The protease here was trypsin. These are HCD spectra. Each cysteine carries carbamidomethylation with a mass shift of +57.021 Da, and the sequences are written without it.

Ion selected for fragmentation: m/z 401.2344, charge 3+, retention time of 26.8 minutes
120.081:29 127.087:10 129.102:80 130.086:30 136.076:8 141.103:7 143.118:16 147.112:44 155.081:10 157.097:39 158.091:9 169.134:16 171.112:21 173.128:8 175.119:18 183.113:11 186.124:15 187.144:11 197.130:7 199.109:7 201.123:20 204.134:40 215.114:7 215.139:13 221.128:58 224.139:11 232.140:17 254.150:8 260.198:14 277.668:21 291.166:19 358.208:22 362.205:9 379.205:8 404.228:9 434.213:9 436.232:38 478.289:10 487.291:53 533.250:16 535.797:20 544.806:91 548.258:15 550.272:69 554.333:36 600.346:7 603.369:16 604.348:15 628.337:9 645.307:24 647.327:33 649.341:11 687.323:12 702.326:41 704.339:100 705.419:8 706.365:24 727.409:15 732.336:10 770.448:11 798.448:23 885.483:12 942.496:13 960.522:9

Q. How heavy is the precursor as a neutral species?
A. With 1.00728 as the proton mass, (m/z − 1.00728) × 3 = 1200.681 Da.

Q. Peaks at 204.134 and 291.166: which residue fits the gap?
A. Difference 87.032, in line with serine (S) (residue mass 87.032).

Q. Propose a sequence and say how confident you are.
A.
1) IDSIRGVVASGK (99%)

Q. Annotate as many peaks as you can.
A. 147.112 is y1, 204.134 is y2, 291.166 is y3, 362.205 is y4, 487.291 is y10++, 544.806 is y11++, 129.102 is y1-H2O, 130.086 is y1-NH3, 186.124 is y2-H2O, 478.289 is y10-H2O++, 535.797 is y11-H2O++, 201.123 is a2

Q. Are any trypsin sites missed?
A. 1 altogether: after R5.

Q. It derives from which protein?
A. MAGUK p55 subfamily member 2 (Mpp2, Q9WV34, Mus musculus), residues 431 to 442.

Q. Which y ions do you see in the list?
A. y1, y2, y3, y4, y10 and y11.